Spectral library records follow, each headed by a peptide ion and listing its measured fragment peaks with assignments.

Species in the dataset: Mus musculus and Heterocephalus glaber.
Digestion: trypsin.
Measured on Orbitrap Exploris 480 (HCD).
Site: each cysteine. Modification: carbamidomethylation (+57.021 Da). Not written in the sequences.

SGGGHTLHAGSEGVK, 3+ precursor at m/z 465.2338
(227.933,100)
(647.335,70) "y7"
(110.071,55) "immonium H"
(576.296,52) "y6"
(653.829,49) "y14^2"
(436.222,48) "y14^3"
(129.102,47) "y1-H2O"
(130.087,43) "y1-NH3"
(574.755,43) "b13^2"
(147.113,42) "y1"
(360.183,40)
(374.180,39) "b8^2"
(784.397,37) "y8"
(227.965,33)
(117.066,33) "a2"
(145.061,27) "b2"
(417.215,24) "y13^3"
(610.292,24) "b7"
(625.320,20) "y13^2"
(438.211,17) "b10^2"
(392.704,17) "y8^2"
(531.240,16)
(998.533,16) "y10"
(303.202,16) "y3"
(497.214,16) "b6"
(897.494,15) "y9"
(1004.438,15)
(616.319,15) "y13-H2O^2"
(565.753,15) "b13-H2O^2"
(481.731,14) "b11^2"
(281.135,14)
(459.231,13) "precursor-H2O^3"
(316.668,13)
(592.285,13) "b7-H2O"
(353.157,12) "int. GGHT"
(473.234,12)
(660.314,11)
(368.168,11)
(479.195,11) "b6-H2O"
(537.234,11) "b12-H2O^2"
(519.281,11) "y5"
(409.701,11) "b9^2"
(502.723,11)
(818.392,10) "b9"
(566.265,10)
(596.801,9) "y12^2"
(252.108,9) "int. GGH"
(417.880,9)
(559.292,9) "y11-H2O^2"
(776.661,9)
(568.303,9) "y11^2"
(115.155,9)
(394.680,9)
(959.055,8)
Confidence: 99%